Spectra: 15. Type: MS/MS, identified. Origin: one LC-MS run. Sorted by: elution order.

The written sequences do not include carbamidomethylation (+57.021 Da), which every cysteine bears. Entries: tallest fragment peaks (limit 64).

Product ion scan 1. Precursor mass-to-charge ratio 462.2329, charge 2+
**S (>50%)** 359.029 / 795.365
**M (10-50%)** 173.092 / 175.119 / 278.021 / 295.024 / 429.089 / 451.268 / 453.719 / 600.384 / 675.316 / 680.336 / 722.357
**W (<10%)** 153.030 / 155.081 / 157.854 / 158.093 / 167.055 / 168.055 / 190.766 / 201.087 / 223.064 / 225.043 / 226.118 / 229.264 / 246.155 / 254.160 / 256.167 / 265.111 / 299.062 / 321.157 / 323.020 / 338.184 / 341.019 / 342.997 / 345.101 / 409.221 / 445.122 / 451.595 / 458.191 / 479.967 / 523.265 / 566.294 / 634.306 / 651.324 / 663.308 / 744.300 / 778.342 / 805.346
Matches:
1. KDNDIYR	99%
Interpreted peaks: y6 795.365; y5 680.336; y1 175.119; parent-NH3^2 453.719; y3 451.268; y4 566.294; b2-H2O 226.118; y2-NH3 321.157; y2 338.184; y1-NH3 158.093; y5-NH3 663.308; y6-NH3 778.342; int. DNDI 458.191

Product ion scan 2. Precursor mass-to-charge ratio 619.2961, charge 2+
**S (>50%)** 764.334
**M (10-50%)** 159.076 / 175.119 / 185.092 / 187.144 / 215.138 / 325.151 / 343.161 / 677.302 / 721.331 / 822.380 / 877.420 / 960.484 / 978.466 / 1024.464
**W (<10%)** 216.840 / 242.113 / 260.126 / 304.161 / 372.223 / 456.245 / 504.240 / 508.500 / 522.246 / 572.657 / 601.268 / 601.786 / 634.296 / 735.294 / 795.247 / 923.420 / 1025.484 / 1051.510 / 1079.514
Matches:
1. SATTLSGGEMQR	99%
Interpreted peaks: y7 764.334; y6 677.302; y8 877.420; b4-H2O 343.161; b2 159.076; y1 175.119; y9 978.466; b3 260.126; b3-H2O 242.113; y10 1079.514; b5-H2O 456.245
Another precursor seems to contribute: TITTTSGPGTM(ox)R (2+), giving b2 215.138; y6 634.296; y7 721.331; y8 822.380; y9 923.420

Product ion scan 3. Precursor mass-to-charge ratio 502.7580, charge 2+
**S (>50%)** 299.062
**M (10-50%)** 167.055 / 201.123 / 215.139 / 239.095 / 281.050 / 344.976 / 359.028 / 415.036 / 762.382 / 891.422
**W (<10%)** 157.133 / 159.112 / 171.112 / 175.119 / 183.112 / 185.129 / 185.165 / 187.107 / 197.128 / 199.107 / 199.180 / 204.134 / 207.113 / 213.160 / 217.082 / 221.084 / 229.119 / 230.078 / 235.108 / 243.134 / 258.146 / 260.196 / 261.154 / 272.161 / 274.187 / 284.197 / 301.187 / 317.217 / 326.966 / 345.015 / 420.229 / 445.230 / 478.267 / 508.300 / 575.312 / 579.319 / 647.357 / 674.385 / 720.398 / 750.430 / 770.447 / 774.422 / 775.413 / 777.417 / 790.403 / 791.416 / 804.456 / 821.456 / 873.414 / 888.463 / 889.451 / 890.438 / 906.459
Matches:
1. IEDNICLK	90%
Interpreted peaks: y6 762.382; y7 891.422; a2 215.139; y3 420.229; b2 243.134; y5 647.357; y2 260.196; y7-H2O 873.414

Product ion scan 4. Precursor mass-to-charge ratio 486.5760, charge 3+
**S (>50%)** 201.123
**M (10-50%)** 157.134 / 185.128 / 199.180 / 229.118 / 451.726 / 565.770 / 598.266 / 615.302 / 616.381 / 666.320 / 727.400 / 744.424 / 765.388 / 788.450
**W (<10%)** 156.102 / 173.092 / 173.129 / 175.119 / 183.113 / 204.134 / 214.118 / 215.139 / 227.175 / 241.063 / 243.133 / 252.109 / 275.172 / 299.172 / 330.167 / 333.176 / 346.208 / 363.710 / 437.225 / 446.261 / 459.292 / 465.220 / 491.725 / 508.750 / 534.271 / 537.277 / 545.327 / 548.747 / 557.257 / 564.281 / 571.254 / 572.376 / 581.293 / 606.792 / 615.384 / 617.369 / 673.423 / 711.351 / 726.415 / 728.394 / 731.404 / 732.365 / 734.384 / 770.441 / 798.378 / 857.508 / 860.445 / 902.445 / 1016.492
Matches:
1. DIVNNHVENFTR	99%
Interpreted peaks: a2 201.123; y10^2 615.302; y6 765.388; y5 666.320; b2 229.118; y9^2 565.770; y7^2 451.726; y1 175.119; y10-NH3^2 606.792; y8^2 508.750; y9-NH3^2 557.257; y7 902.445; y4 537.277; int. VNNH 465.220; y8 1016.492
Another precursor seems to contribute: IIQAVLEGK (2+), giving y2 204.134; b2 227.175; y3 333.176; y4 446.261; y5 545.327; y7 744.424; y8 857.508

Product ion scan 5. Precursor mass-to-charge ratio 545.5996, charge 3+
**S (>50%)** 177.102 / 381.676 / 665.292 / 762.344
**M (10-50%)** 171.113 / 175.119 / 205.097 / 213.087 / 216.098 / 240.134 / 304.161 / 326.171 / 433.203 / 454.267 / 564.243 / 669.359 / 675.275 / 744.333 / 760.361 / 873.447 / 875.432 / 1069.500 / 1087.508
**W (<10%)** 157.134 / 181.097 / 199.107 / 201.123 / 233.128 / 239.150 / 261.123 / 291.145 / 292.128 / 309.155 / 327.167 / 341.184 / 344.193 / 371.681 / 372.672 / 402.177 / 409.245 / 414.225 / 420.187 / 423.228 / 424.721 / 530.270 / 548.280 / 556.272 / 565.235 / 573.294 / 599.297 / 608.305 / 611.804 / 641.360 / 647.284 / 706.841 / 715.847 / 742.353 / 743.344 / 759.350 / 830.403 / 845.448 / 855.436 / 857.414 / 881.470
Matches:
1. GFSQKPDIPTMEER	99%
Interpreted peaks: y6 762.344; a2 177.102; y5 665.292; y6^2 381.676; b7 760.361; y4 564.243; y9 1087.508; y6-H2O 744.333; b8 873.447; b2 205.097; int. SQ 216.098; y2 304.161; y1 175.119; int. PT-CO 171.113; y3 433.203; int. KPDI 454.267; int. PDI 326.171; y9-H2O 1069.500; y7 875.432; int. PD 213.087; y10^2 608.305; int. PT 199.107; y12^2 715.847; y7-H2O 857.414; b4-H2O 402.177; a8 845.448; int. SQK 344.193; y5-H2O 647.284; b5 548.280; y10-H2O^2 599.297; b4 420.187; b3 292.128; y12-H2O^2 706.841; b8-H2O 855.436; int. KPD 341.184; b7-H2O^2 371.681; b7-H2O 742.353; int. PT-H2O 181.097; y6-H2O^2 372.672; b5-H2O 530.270

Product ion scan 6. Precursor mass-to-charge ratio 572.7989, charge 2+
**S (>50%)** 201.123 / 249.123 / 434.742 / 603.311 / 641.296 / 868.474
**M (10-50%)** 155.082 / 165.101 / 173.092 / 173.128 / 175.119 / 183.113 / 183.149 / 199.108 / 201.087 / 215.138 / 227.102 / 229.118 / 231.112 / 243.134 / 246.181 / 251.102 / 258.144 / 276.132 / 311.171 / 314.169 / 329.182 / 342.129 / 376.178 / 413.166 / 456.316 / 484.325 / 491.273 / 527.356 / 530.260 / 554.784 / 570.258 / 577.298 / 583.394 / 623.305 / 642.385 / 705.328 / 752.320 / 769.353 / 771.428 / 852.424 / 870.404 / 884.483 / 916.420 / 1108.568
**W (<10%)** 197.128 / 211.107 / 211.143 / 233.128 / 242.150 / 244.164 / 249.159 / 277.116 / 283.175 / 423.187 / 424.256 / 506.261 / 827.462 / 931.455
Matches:
1. EFPEDAPLVK	99%
Interpreted peaks: y8^2 434.742; a2 249.123; y8 868.474; y7 771.428; y6 642.385; y4 456.316; int. PEDA 413.166; int. PED 342.129; int. PEDAPL 623.305; y5 527.356; y2 246.181; b2 277.116
Another precursor seems to contribute: EVFQAFM(ox)EK (2+), giving b2 229.118; y3 423.187; y4 570.258; y5 641.296; y6 769.353; y7 916.420

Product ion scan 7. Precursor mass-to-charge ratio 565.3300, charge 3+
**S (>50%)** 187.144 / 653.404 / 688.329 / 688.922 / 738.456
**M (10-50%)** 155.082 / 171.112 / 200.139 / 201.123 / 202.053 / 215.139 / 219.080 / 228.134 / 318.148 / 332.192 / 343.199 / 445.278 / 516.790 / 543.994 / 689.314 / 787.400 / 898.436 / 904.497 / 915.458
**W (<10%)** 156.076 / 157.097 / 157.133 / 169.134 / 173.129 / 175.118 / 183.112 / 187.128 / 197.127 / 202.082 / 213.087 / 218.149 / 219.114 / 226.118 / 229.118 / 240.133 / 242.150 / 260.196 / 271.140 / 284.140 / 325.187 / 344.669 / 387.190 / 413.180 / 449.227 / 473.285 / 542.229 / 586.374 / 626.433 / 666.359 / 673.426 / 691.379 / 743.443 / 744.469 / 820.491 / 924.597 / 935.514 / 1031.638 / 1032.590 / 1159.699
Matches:
1. AM(ox)VAPQRPVVAILGGAK	90%
Interpreted peaks: y15^2 738.456; y13^2 653.404; y14^2 688.922; b2 219.080; b3 318.148; parent-CH4SO^3 543.994; y2-NH3 201.123; y4 332.192; y2-H2O 200.139; b2-CH4SO 155.082; int. LGG 228.134; y5 445.278; y2 218.149; b4-CH4SO 325.187
Another precursor seems to contribute: TLQVPWEEK (2+), giving b2 215.139; b3 343.199; y5 688.329; y6 787.400; y7 915.458

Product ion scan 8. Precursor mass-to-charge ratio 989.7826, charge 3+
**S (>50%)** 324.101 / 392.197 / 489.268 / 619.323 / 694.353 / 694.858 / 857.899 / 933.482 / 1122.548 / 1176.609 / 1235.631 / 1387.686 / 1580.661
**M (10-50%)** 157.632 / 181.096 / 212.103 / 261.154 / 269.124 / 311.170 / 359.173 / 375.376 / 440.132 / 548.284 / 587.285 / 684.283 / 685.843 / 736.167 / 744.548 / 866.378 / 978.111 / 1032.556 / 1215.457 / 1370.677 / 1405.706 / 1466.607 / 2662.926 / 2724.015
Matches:
1. YCDEQGEVKEEVNPNGSVSNIAGVMNK	90%
Interpreted peaks: y14^2 13C 694.858; y14 1387.686; b13 1580.661; y14^2 694.353; y9 933.482; y12 1176.609; b2 324.101; y3 392.197; y6 619.323; int. NP 212.103; y10 1032.556; y2 261.154; y5 548.284; b12 1466.607; b11^2 684.283; y14-NH3 1370.677; int. VNP 311.170; y14-NH3^2 685.843; int. AGVM 359.173; int. PNG 269.124

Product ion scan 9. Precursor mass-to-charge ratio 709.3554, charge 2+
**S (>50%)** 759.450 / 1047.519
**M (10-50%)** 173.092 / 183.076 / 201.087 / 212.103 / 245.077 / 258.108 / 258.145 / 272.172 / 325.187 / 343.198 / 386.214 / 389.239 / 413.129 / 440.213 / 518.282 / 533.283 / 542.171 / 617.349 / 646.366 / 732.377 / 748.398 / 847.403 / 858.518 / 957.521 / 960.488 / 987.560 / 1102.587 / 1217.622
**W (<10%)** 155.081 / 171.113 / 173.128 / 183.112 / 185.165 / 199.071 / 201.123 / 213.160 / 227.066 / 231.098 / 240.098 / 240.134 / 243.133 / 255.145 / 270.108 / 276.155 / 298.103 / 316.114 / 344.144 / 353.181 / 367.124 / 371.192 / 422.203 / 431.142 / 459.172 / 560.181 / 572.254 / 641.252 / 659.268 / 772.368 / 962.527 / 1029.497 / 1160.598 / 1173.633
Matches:
1. EAGLSLDDVELEK	99%
Interpreted peaks: y9 1047.519; y7 847.403; y8 960.488; b3 258.108; b2-H2O 183.076; y11 1217.622; a2 173.092; b5-H2O 440.213; y6 732.377; y3 389.239; y4 518.282; y5 617.349; y2-H2O 258.145; a4 343.198; b2 201.087; int. LDD 344.144; int. LS 201.123; y2 276.155; int. LS-CO 173.128; b4-H2O 353.181; b3-H2O 240.098; y10 1160.598; b4 371.192; int. DDVE 459.172; int. GL 171.113; int. LS-H2O 183.112; int. EL 243.133

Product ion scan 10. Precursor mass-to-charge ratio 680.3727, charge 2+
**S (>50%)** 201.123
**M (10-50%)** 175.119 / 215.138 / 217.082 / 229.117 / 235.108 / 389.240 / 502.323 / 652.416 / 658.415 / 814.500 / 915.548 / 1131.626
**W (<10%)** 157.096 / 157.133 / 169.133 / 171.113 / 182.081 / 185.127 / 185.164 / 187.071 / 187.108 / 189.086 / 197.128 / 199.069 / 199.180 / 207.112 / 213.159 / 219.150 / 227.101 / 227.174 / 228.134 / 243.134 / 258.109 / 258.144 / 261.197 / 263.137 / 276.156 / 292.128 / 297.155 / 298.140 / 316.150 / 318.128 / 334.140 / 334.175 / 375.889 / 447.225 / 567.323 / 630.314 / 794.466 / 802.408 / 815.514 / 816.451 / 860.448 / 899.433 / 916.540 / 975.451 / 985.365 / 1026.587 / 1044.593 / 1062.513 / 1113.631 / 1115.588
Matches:
1. DISETGVGVILEK	99%
Interpreted peaks: a2 201.123; y11 1131.626; y9 915.548; b2 229.117; y8 814.500; y6 658.415; y4 502.323; y3 389.240; int. SE 217.082; int. LE-CO 215.138; b3-H2O 298.140; y10 1044.593; int. LE 243.134; y2 276.156; y2-H2O 258.144; int. SET 318.128; b3 316.150; int. VI-CO 185.164; int. SE-CO 189.086; y10-H2O 1026.587; int. VI 213.159; int. IL-CO 199.180; int. GV 157.096; int. IL 227.174; int. SE-H2O 199.069

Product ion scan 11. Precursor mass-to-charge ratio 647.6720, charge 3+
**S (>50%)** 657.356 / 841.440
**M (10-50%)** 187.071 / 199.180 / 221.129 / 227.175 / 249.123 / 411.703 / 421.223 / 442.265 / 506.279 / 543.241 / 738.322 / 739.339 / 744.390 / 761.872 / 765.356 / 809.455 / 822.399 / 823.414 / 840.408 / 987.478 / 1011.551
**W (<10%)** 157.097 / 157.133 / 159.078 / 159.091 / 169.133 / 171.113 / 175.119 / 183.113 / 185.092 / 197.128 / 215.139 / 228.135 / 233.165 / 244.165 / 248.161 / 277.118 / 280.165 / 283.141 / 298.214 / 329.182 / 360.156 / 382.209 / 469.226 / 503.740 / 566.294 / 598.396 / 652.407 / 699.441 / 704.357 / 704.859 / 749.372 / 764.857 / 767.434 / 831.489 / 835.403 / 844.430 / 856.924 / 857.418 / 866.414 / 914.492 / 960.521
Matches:
1. INAEDPVTFIPSPGQVEK	90%
Interpreted peaks: y8 841.440; y6 657.356; b8-H2O 822.399; y8^2 421.223; y7 744.390; b5 543.241; b9 987.478; b8 840.408; b2 228.135; int. PGQ 283.141; y6^2 329.182; int. PGQV 382.209; int. PSPGQV 566.294

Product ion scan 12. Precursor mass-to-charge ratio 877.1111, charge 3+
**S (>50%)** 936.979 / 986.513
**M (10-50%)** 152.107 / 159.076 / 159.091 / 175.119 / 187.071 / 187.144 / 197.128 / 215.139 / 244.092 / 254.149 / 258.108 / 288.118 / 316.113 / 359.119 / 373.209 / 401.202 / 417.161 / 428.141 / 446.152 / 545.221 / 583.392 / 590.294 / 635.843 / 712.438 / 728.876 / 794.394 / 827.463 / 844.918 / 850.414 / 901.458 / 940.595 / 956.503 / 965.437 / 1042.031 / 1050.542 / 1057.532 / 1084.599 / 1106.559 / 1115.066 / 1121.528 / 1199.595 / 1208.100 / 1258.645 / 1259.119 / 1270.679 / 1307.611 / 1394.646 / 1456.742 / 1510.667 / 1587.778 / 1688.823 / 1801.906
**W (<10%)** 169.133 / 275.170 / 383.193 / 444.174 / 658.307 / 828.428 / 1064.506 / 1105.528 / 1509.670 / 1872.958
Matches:
1. LTGEEQVALTMGEWKEDEPVLVR	99%
Interpreted peaks: y16^2 936.979; y17^2 986.513; a2 187.144; y21^2 1208.100; y15^2 901.458; y14^2 844.918; y8 956.503; b2 215.139; y5 583.392; y19^2 1115.066; y6 712.438; y12 1456.742; y18^2 1050.542; y9 1084.599; b3-H2O 254.149; y10 1270.679; y14 1688.823; y7 827.463; y1 175.119; y13^2 794.394; y18-NH3^2 1042.031; int. TGE 288.118; int. GE 187.071; y13 1587.778; Imm-W 159.091; int. EQ 258.108; y12^2 728.876; b4 401.202; int. TG 159.076; y19-NH3^2 1106.559; int. GEE 316.113; int. TGEE 417.161; y10^2 635.843; a4 373.209; b2-H2O 197.128; y15 1801.906; b6 658.307; y16 1872.958; int. GEEQ 444.174; b4-H2O 383.193
Another precursor seems to contribute: DQDSWGVDLM(ox)WEQK (2+), giving b2 244.092; y2 275.170; b3 359.119; b4 446.152; y4 590.294; y6 850.414; y7 965.437; y8 1064.506; y9 1121.528; y10 1307.611; y11 1394.646; y12 1509.670

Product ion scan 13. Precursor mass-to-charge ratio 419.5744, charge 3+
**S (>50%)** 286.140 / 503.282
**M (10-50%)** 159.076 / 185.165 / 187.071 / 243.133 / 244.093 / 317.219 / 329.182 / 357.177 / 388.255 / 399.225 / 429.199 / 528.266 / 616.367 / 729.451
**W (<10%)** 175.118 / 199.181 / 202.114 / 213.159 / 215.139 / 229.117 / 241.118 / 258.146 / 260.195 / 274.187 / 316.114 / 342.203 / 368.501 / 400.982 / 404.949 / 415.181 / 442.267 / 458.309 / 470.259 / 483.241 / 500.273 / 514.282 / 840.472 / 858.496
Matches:
1. DAVIELIDAGIK	99%
Interpreted peaks: y5 503.282; b3 286.140; y4 388.255; b2 187.071; a2 159.076; y6 616.367; b5 528.266; b4 399.225; int. DAG 244.093; int. IE 243.133; int. VI-CO 185.165; y3 317.219; y7 729.451; int. IDAG 357.177; a5 500.273; y8 858.496; y2 260.195; int. IE-CO 215.139; int. VIE 342.203; int. VI 213.159; a3 258.146; int. ID 229.117

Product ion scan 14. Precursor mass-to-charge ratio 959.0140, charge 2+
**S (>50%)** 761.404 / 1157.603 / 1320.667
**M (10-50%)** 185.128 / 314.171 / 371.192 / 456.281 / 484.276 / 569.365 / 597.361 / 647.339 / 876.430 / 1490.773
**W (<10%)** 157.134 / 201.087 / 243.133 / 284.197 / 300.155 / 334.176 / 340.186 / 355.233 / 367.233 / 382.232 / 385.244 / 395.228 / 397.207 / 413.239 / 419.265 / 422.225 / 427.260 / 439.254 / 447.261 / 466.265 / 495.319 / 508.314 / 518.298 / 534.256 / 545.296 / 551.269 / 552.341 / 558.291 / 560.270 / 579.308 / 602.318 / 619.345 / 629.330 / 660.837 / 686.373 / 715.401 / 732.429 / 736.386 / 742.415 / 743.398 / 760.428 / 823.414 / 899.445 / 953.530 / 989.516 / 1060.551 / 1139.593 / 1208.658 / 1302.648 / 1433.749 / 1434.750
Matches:
1. LAELGIYPAIDPLESTSK	99%
Interpreted peaks: y11 1157.603; y7 761.404; y12 1320.667; b3 314.171; b5 484.276; b2 185.128; y14 1490.773; y8 876.430; int. AELG 371.192; a5 456.281; b6 597.361; a6 569.365; int. LGI 284.197; y10 1060.551; int. PAID 397.207; y4 422.225; y9 989.516; y13 13C 1434.750; b5-H2O 466.265; a2 157.134; y13 1433.749; int. IDPL 439.254; y5 551.269; int. ELG 300.155; int. AE 201.087; y7-H2O 743.398; int. ELGI 413.239; int. GIY 334.176; y11^2 579.308; y11-H2O 1139.593; y12^2 660.837; a7 732.429; b7 760.428; int. LGIY 447.261; y12-H2O 1302.648; b7-H2O 742.415; int. PLE 340.186; int. EL 243.133

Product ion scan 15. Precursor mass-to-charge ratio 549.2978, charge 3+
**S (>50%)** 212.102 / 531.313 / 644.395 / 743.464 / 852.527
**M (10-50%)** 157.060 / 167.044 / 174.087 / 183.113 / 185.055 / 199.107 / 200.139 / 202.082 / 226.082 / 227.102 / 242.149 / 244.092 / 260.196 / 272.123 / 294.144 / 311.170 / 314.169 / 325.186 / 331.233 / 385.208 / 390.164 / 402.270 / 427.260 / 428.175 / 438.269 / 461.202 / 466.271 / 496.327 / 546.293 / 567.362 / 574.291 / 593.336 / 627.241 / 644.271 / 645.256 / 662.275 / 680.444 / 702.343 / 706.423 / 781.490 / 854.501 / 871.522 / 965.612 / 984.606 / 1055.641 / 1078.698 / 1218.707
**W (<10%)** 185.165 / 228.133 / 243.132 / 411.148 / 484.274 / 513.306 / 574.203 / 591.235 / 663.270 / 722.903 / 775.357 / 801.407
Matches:
1. SNPEYALQVLEAALK	99%
Interpreted peaks: y6 644.395; y7 743.464; int. NP 212.102; y5 531.313; b2 202.082; int. PE 227.102; int. PEYA 461.202; b6 662.275; int. PEY 390.164; y8 871.522; y4 402.270; y8-NH3 854.501; y2 260.196; b2-NH3 185.055; int. PEYALQ 702.343; int. PE-CO 199.107; y8-H2O^2 427.260; b6-H2O 644.271; y3 331.233; int. QV-CO 200.139; y11 1218.707; int. LEAA 385.208; y9 984.606; a2 174.087; int. LEA 314.169; int. LQ 242.149; int. EAA 272.123; b4 428.175; y10 1055.641; b7 775.357; int. LE 243.132; int. QV 228.133; b4-NH3 411.148; y13^2 722.903; b5 591.235; y5-H2O 513.306
Another precursor seems to contribute: ENIPNLLATLAHVIK (3+), giving b2 244.092; y5 567.362; y6 680.444; y7 781.490; y8 852.527; y9 965.612; y10 1078.698

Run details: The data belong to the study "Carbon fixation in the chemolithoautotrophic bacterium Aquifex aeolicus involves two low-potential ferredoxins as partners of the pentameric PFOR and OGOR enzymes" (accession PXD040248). Sample from Aquifex aeolicus. Cleavage enzyme: trypsin. Note that the data were acquired on Q Exactive with HCD fragmentation.